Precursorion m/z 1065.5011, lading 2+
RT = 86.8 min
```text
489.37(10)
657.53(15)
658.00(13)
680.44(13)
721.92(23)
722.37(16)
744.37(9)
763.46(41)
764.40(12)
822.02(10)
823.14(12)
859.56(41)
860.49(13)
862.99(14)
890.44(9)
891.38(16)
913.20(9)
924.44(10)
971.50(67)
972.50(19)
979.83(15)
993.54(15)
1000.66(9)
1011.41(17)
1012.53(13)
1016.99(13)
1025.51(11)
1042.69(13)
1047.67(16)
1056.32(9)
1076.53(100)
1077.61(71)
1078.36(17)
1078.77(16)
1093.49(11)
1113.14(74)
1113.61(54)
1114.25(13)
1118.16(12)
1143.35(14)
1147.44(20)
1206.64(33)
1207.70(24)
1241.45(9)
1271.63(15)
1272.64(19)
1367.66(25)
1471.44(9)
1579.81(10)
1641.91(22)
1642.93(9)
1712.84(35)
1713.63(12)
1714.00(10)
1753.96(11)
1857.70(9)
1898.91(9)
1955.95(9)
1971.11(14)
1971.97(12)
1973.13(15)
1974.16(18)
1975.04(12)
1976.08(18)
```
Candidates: {"[+304.2071]-IYYDEYTDC[+57.0215]SLEVR": "moderate, 65%", "something unlisted": "very low, 35%"}
Fragment assignments:
763.46  y6
1271.63  y10
1712.84  y13
744.37  b3
859.56  b4
1367.66  b8
1955.95  b13
764.40  y6 isotope

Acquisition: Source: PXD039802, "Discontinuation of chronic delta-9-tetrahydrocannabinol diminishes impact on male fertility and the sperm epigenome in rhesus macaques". Taxon: Macaca mulatta. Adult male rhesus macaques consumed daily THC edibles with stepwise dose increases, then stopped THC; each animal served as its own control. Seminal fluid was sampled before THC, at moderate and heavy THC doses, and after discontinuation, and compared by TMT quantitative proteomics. Experimental condition: run type: fraction series; material: seminal fluid; mixed conditions: pre-THC, moderate THC, heavy THC and post-discontinuation samples plus pooled reference. Digestion of the proteins employed trypsin. MS used: Orbitrap Fusion. Fragment tolerance: 0.5 m/z.